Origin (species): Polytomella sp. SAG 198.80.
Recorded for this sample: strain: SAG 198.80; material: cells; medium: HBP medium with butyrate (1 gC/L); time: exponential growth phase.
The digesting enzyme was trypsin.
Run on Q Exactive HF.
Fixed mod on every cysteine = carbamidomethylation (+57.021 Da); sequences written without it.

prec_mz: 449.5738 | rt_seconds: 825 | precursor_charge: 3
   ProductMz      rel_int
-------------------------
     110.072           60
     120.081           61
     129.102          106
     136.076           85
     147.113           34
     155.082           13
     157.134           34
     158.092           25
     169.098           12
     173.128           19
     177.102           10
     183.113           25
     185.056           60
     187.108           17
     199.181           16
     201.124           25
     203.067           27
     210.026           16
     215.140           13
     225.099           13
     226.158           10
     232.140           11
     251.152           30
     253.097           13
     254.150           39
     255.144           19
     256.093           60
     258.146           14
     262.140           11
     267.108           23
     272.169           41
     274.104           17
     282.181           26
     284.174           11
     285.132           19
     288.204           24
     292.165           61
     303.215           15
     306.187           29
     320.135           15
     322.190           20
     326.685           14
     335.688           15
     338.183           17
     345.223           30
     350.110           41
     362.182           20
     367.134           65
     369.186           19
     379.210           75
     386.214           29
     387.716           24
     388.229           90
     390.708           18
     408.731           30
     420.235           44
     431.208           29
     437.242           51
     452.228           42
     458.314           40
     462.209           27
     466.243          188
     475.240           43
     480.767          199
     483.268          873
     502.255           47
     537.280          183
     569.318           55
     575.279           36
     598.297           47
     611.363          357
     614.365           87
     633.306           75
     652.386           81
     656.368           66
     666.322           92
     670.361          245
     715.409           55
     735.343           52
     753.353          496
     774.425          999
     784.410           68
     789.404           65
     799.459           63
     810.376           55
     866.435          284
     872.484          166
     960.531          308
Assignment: DSALSVYKPNPR
Confidence: almost certain, 99%
Calculated mass: 1345.6990 Da; Error: +0.4 ppm; Bond coverage: 8 of 11; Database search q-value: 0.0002; Protein: ATP phosphoribosyltransferase (PPAR00522_LOCUS22255, A0A7S0VXH2); Position in protein: 75-86; Observed mass: 1345.700 Da
Annotated peaks: {"136.08": "Imm-Y", "158.09": "y1-NH3", "169.10": "SV-H2O internal", "173.13": "LS-CO internal", "183.11": "LS-H2O internal", "185.06": "b2-H2O", "187.11": "SV internal", "201.12": "LS internal", "203.07": "b2", "255.14": "y2-NH3", "256.09": "b3-H2O", "272.17": "y2", "274.10": "b3", "292.17": "YK internal", "306.19": "y5^2", "369.19": "y3-NH3", "386.21": "y3", "387.72": "y6^2", "466.24": "y4-NH3", "480.77": "y8^2", "483.27": "y4", "611.36": "y5", "774.43": "y6", "960.53": "y8"}
Apparently also in the isolation window: LDNHISEASGFR, charge 3, m/z 449.22; its peaks: y2 322.19, y3 379.21, y5 537.28, y6 666.32, y7 753.35, y8 866.44